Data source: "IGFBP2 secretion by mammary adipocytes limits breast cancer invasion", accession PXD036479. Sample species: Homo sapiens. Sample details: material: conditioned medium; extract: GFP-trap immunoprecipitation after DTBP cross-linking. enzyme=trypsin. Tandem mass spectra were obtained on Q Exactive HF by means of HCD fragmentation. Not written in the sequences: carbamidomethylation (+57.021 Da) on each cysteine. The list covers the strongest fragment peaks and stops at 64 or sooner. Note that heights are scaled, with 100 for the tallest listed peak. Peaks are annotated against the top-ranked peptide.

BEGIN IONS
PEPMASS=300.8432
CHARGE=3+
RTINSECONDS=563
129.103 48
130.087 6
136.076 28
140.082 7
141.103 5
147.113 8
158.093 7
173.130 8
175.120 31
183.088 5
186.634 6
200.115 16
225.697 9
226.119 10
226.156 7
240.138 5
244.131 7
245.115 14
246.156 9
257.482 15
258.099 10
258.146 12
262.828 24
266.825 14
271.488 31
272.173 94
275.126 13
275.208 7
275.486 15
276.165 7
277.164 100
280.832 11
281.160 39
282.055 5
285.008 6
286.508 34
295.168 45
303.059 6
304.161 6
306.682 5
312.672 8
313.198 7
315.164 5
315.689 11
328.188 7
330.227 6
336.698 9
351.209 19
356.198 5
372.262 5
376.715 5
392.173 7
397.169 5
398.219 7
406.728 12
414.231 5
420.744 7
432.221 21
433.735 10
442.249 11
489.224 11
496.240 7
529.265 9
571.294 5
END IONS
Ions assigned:
175.120,y_1 +R
246.156,y_2 +A
432.221,y_4 +GE
351.209,y_6^2 +LR
200.115,b_1 +[+43.0058]-R
313.198,b_2 +L
328.188,b_5^2 +RGE
158.093,y_1-NH3
571.294,y_5-NH3
295.168,precursor-NH3^3
First choice: [+43.0058]-RLRGEAR
Est. probability: 0.85
Competing matches: -
Modified residues: carbamylation on the N-terminus | Formula: C35H65N17O11 | Matched intensity: 18% | Bonds covered: 5 of 6 | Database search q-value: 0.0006 | Residues whose order the peaks leave open: G4-E5